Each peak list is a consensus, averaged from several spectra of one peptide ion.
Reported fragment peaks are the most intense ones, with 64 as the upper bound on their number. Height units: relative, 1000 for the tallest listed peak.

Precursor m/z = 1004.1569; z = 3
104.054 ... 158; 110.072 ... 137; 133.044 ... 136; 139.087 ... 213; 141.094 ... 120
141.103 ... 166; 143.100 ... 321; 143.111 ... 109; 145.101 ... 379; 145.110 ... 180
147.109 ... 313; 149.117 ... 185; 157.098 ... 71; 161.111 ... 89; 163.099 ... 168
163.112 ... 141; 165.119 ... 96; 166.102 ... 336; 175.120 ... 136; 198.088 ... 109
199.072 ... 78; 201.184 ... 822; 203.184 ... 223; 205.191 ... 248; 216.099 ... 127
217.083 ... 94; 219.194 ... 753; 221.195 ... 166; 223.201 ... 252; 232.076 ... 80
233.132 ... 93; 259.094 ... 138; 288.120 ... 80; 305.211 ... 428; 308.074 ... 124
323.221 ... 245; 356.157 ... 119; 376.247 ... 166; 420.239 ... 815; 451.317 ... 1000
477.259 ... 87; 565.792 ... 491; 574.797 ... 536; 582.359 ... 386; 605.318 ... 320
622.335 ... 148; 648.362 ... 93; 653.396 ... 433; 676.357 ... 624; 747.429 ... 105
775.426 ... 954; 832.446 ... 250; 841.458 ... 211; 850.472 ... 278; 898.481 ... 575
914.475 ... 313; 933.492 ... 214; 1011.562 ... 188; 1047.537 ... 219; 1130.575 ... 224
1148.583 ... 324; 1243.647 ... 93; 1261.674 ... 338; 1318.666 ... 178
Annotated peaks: 451.32 = y1 +K(+304.21); 582.36 = y2 +M; 653.40 = y3 +A; 841.46 = y5 +GM; 898.48 = y6 +G; 1011.56 = y7 +L; 420.24 = b1 +(+304.21)-N(+0.98); 477.26 = b2 +G; 605.32 = b3 +Q; 676.36 = b4 +A; 775.43 = b5 +V; 832.45 = b6 +G; 933.49 = b7 +T; 1047.54 = b8 +N; 1148.58 = b9 +T; 1261.67 = b10 +I; 1130.58 = b9-H2O; 1243.65 = b10-H2O; 648.36 = a4; 747.43 = a5; 157.10 = internal VG; 198.09 = internal TN-H2O; 199.07 = internal SE-H2O; 216.10 = internal TN; 217.08 = internal SE; 232.08 = internal AC(+57.02); 288.12 = internal SEA; 308.07 = internal C(+57.02)M(+15.99); 104.05 = immonium M; 133.04 = immonium C(cam); 305.21 = cleaved tag
Top candidate: (+304.21)-N(+0.98)GQAVGTNTIGSSEAC(+57.02)M(+15.99)LGGMAMK(+304.21)
P(correct): 99%
Mods: an iTRAQ 8-plex tag on the N-terminus, deamidation on N1, carbamidomethylation on C16, oxidation on M17 and an iTRAQ 8-plex tag on K24
Theoretical neutral mass: 3009.4489 Da
Explained intensity: 52%
Cleavages seen: 16 of 23
Residues the ladder does not order: G11-M17, G20-M21

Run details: The biological material was derived from Escherichia coli. How were the ions fragmented? By HCD.